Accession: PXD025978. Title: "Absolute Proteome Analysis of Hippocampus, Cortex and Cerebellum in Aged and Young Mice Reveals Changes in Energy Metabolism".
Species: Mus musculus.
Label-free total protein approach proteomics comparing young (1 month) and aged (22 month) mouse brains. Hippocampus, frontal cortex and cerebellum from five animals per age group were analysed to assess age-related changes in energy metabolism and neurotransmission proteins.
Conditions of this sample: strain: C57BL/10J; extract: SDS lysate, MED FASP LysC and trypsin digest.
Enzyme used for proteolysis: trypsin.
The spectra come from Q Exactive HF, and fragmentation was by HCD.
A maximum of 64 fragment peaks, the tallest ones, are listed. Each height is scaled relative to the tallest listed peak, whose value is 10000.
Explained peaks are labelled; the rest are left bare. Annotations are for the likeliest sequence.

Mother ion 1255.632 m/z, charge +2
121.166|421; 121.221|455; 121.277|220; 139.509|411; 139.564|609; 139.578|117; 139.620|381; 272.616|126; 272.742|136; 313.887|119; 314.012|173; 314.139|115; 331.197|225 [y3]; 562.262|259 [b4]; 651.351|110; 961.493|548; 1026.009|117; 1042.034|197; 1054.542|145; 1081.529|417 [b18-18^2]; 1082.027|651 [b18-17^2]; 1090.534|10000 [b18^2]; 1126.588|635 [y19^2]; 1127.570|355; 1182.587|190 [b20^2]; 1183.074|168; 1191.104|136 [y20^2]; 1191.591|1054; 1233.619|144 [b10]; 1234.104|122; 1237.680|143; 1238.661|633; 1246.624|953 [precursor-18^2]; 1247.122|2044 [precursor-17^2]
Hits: {"EEFRPSAPYRIFNTWLGDPSK": 0.90}
Molecular formula: C116H168N30O33; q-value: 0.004; Protein: 4-aminobutyrate aminotransferase, mitochondrial (Abat, P61922); Position in protein: 368-388; Precursor neutral mass: 2509.249 Da; Order taken from the database: F3-R4, P5-R10, I11-D18, P19-S20